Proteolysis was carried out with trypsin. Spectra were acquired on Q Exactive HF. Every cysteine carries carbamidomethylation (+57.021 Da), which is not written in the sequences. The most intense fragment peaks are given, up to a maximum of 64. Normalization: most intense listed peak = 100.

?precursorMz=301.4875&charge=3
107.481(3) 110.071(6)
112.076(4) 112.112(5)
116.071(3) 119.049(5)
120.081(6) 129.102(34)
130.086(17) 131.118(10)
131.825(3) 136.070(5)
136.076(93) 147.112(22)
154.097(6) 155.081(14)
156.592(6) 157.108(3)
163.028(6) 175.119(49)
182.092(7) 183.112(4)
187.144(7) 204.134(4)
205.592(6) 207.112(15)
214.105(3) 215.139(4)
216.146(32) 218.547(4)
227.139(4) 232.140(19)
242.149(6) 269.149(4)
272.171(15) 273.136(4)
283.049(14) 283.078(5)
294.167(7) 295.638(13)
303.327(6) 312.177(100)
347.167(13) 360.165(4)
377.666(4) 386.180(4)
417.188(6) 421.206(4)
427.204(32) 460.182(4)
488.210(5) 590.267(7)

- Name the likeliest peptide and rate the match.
  LQAYDHR
Est. probability: 98%
Could also be: none close

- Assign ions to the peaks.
  110.071,Imm-H
136.076,Imm-Y
156.592,y(2)++
157.108,y(1)-H2O
175.119,y(1)
205.592,y(3)-NH3++
214.105,y(3)++
242.149,b(2)
294.167,y(2)-H2O
295.638,y(4)++
312.177,y(2)
386.180,y(6)-H2O++
427.204,y(3)
590.267,y(4)

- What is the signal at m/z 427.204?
  Peak at m/z 427.204, assigned y(3): the last 3 residues (DHR), charge 1+.

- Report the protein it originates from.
  Small ribosomal subunit protein uS10 (rpsJ, B9L6N4, Nautilia profundicola), residues 8 to 14.

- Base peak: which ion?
  The signal at m/z 312.177 is annotated y(2): the last 2 residues (HR), charge 1+.

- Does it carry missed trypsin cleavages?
  The peptide contains none.